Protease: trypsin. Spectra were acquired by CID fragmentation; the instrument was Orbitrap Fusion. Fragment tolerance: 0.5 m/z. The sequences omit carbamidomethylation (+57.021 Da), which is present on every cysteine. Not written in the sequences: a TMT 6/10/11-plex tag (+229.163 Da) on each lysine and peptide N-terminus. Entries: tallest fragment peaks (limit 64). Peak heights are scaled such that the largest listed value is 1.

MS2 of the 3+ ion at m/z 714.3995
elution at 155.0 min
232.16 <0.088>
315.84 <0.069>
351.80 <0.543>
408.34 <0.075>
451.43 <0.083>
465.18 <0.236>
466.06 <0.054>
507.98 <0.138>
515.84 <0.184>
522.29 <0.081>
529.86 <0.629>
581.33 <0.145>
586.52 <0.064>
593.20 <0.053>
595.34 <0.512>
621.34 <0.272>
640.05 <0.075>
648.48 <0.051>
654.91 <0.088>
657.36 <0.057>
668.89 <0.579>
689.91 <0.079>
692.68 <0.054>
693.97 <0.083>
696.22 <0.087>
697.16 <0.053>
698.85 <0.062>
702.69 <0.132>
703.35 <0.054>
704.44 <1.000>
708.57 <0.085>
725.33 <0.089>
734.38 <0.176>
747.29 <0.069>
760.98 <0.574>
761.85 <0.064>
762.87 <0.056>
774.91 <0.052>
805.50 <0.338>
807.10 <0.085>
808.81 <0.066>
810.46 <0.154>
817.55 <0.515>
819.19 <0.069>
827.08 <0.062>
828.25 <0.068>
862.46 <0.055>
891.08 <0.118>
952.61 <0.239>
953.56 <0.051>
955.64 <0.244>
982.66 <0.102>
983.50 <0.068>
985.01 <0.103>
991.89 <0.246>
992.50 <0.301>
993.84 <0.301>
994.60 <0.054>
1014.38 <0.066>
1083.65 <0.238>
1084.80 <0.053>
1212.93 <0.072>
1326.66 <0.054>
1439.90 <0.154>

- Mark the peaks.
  {"232.16": "y2 +GR", "621.34": "y5 +LFE", "734.38": "y6 +I", "805.50": "y7 +A", "952.61": "y8 +F", "1083.65": "y9 +M", "1326.66": "y11 +NE", "1439.90": "y12 +L", "702.69": "b2 +KD", "351.80": "b2^2", "408.34": "b3^2 +L", "465.18": "b4^2 +N", "529.86": "b5^2 +E", "595.34": "b6^2 +M", "668.89": "b7^2 +F", "704.44": "b8^2 +A", "760.98": "b9^2 +I", "817.55": "b10^2 +L", "891.08": "b11^2 +F", "955.64": "b12^2 +E", "654.91": "y11-H2O^2", "708.57": "precursor-H2O^3", "953.56": "y8 M+1", "1084.80": "y9 M+1"}

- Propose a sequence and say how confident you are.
  KDLNEMFAILFEGR
Conf.: high
Also possible: none in contention

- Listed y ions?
  y2, y5, y6, y7, y8, y9, y11 and y12.

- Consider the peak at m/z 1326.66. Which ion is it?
  The identity of the m/z 1326.66 peak is y11: the last 11 residues (NEMFAILFEGR), charge 1+.

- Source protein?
  V-type proton ATPase subunit a (PAPYR_10425, A0ABQ8U8U1), residues 450 to 463.

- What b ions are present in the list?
  b2, b3, b4, b5, b6, b7, b8, b9, b10, b11 and b12.